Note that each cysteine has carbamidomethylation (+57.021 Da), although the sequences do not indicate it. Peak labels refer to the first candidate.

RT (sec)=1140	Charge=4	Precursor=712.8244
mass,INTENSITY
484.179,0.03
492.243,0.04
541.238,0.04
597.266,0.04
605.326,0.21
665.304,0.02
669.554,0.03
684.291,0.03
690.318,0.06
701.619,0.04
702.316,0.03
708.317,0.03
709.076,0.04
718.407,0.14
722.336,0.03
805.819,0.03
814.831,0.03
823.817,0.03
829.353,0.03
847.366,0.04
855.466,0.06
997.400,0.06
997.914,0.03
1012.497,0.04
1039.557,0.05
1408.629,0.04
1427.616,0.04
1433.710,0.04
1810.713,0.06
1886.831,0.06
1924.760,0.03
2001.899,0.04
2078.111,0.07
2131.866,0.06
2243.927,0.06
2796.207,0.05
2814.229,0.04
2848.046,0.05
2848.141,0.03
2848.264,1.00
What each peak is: 492.243 y4, 605.326 y5, 718.407 y6, 855.466 y7, 1039.557 y9, 1433.710 y13, 2001.899 y18, 722.336 y19+++, 484.179 b5, 597.266 b6, 684.291 b7, 847.366 b8, 541.238 b10++, 823.817 b16++, 997.400 b19++, 2243.927 b21, 829.353 b23+++, 1886.831 y17-H2O, 814.831 b16-H2O++, 708.317 p-H2O++++, 2848.264 p
ID: SSGDHLSYPHSSCGSSYPSHLLQ(+0.98)STR
Assignment confidence: 0.95
Runners-up: none found
Precursor error: +5.8 ppm; Share of listed intensity explained: 73%; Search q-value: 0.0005; Taxon: Mus musculus; Measured neutral mass: 2847.268 Da; Stretches of unproven order: S1-H5, P9-H10, S11-C13, G14-S16, P18-S19, S24-R26

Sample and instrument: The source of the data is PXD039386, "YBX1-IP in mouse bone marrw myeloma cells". Species: Mus musculus. Sample conditions: material: bone marrow myeloma cells; treatment: immunoprecipitation with anti-YBX1 antibody; extract: YBX1 immunoprecipitate, in-gel trypsin digest. Proteolysis was carried out with trypsin. The peptide ions were fragmented by CID; the mass spectrometer was Q Exactive HF.